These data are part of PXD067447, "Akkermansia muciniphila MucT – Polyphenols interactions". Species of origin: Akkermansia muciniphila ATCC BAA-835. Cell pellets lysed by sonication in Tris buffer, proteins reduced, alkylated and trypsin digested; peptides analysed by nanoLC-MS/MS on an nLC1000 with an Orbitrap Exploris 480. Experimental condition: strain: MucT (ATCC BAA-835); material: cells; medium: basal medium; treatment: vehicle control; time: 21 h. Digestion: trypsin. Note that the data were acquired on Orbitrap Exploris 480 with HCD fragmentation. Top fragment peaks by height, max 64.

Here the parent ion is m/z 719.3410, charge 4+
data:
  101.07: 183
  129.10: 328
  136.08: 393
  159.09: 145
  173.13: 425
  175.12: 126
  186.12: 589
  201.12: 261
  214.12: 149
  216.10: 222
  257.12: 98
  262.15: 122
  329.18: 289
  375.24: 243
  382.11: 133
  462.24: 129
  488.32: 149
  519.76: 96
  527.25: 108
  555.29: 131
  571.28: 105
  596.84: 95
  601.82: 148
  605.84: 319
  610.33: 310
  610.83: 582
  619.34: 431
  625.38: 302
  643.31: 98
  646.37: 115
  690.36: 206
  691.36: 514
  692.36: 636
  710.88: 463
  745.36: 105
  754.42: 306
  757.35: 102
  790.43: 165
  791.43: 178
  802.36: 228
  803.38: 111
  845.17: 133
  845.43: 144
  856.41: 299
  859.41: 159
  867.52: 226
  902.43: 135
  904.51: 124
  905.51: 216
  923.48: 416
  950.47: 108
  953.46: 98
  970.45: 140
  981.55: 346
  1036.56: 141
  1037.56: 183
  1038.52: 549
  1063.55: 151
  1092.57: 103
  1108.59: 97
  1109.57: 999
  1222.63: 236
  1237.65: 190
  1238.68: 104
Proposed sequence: NVNREGWNTSIDCYLADGGYEELKK
Probability: 0.90
Chemical formula: C124H188N34O43S
Calculated mass: 2873.3290 Da
Backbone bonds with an ion: 9 of 24
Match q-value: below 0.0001
Labelled peaks:
a2: 186.12
y9: 1038.52
y8: 923.48
imm(Y): 136.08
y1-H2O: 129.10
b7: 856.41
y11: 1222.63
y14^2: 802.36
y6-H2O: 791.43
b2: 214.12
imm(W): 159.09
b8: 970.45
y16^2: 902.43
DCY internal: 382.11
y8^2: 462.24
y5: 646.37
b9-H2O^2: 527.25
y9^2: 519.76
Probable second peptide in the scan: SIQQNLEHILSR/2 at m/z 719.40, with y1 175.12, b2 201.12, y2 262.15, b3 329.18, y3 375.24, y4 488.32, b5 571.28, y5 625.38, y6 754.42, b8 950.47, y8 981.55, b9 1063.55